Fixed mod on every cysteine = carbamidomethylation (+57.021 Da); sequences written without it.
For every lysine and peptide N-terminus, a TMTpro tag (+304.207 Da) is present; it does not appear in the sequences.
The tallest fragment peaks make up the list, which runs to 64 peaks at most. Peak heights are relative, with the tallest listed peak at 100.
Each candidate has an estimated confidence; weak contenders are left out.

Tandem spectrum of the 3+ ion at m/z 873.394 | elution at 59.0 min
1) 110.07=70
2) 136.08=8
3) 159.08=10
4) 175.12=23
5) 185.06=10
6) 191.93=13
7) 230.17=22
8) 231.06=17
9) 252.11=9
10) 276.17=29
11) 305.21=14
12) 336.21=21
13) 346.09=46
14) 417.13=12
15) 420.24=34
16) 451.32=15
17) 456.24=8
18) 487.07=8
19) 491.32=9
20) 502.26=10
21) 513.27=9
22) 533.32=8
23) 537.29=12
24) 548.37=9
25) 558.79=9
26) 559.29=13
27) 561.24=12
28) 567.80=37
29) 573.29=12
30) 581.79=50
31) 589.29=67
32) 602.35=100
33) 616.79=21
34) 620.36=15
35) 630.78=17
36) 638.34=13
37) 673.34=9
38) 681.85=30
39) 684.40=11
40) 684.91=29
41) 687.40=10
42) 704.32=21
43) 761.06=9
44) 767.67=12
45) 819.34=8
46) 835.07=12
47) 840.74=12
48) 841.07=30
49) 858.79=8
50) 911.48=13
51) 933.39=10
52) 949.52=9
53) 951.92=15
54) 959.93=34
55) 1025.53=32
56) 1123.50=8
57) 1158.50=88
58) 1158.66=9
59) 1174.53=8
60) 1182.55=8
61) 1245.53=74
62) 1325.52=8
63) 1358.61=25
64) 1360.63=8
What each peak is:
y1	175.12
y2	276.17
y4	502.26
y5	589.29
y6	704.32
y7	819.34
y8	933.39
y10	1158.50
y11	1245.53
y12	1358.61
y17++	959.93
b1	420.24
b2	533.32
b7	1123.50
b8++	630.78
b3-H3PO4	602.35
b6-H3PO4	911.48
b7-H3PO4	1025.53
b8-H3PO4++	581.79
b9-H3PO4++	638.34
b10-H3PO4++	681.85
parent-H3PO4+++	840.74
int DD	231.06
int NH	252.11
int PPDNH	561.24
Imm-H	110.07
whole tag	305.21
parent-H3PO4+++ 13C	841.07
Likeliest peptide: DLS[Phospho]PPDNHLSPQNDDSPETR [99%]
Mods: phosphorylation on S3 | Theoretical neutral mass: 2617.1618 Da | Explained intensity: 64% | Bonds covered: 14 of 19 | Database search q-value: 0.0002 | From protein: E3 ubiquitin-protein ligase TRIM37 (Trim37, Q6PCX9) | Taxon: Mus musculus | Precursor neutral mass: 2617.160 Da | Order not shown by the fragments: P4-N7, P11-Q12, P17-E18

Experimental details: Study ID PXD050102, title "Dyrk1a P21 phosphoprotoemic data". Derived from Mus musculus. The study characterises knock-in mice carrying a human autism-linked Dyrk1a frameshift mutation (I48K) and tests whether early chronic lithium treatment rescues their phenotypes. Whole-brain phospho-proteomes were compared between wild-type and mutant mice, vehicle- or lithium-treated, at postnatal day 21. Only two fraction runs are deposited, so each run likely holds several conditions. Digestion of the proteins employed trypsin. Setup: Orbitrap Fusion, HCD.